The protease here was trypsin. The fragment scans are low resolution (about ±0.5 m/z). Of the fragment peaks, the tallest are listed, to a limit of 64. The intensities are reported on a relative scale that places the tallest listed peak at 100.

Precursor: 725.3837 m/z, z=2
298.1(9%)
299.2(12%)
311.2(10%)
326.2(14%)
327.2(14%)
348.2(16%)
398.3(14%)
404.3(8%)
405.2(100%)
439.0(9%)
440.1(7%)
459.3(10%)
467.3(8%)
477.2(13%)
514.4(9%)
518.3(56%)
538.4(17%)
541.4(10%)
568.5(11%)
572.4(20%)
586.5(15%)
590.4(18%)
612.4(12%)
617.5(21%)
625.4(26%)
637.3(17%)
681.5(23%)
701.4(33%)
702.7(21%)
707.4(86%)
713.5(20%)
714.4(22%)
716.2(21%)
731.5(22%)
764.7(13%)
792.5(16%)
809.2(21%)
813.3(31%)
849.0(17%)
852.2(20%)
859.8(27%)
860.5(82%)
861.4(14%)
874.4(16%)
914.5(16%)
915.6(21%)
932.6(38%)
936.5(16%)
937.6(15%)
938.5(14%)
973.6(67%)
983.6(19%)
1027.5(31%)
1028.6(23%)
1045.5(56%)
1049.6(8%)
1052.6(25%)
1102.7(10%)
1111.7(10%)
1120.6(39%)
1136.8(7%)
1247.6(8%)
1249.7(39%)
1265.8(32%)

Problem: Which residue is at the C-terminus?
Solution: Arginine [R].

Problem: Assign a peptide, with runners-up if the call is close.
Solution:
1. TVEFLENVLGYR(+10) [0.99]

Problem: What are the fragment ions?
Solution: 348.2 (y2), 405.2 (y3), 459.3 (b4-18), 477.2 (b4), 518.3 (y4), 572.4 (b5-18), 590.4 (b5), 617.5 (y5), 625.4 (y10(2+)), 701.4 (b6-18), 714.4 (y6-17), 731.5 (y6), 860.5 (y7), 861.4 (y7 13C), 914.5 (b8-18), 915.6 (b8-17), 932.6 (b8), 973.6 (y8), 1045.5 (b9), 1102.7 (b10), 1120.6 (y9), 1247.6 (b11-18), 1249.7 (y10), 1265.8 (b11)

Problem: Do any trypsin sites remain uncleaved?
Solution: No missed sites.

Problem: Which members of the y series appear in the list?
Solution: y2, y3, y4, y5, y6, y7, y8, y9 and y10.